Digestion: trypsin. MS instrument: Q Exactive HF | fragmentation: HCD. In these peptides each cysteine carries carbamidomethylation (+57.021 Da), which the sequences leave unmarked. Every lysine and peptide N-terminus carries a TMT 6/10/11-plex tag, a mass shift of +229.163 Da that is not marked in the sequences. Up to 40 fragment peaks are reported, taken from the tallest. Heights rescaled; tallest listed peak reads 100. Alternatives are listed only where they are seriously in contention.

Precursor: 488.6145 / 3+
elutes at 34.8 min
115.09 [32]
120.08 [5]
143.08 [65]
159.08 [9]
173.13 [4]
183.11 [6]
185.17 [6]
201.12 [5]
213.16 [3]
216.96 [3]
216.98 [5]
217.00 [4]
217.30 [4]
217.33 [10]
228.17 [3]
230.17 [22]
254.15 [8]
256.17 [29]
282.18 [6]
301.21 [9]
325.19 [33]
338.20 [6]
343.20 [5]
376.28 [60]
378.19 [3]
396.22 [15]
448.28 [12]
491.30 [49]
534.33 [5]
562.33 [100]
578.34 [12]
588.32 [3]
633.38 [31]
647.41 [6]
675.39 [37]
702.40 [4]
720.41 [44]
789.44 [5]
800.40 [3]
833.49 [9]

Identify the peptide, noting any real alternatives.
1. AFNINPSDK [confident]

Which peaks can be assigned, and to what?
y1 = 376.28; y2 = 491.30; y3 = 578.34; y4++ = 338.20; b1 = 301.21; b2 = 448.28; b4 = 675.39; b5 = 789.44; a3 = 534.33; a4 = 647.41; int(INP) = 325.19; imm(F) = 120.08; cleaved tag = 230.17

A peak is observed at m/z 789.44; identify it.
m/z 789.44: b5, the first 5 residues (AFNIN), charge 1+.

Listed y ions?
y1, y2, y3 and y4.

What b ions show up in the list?
b1, b2, b4 and b5.

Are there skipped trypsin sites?
The peptide contains none.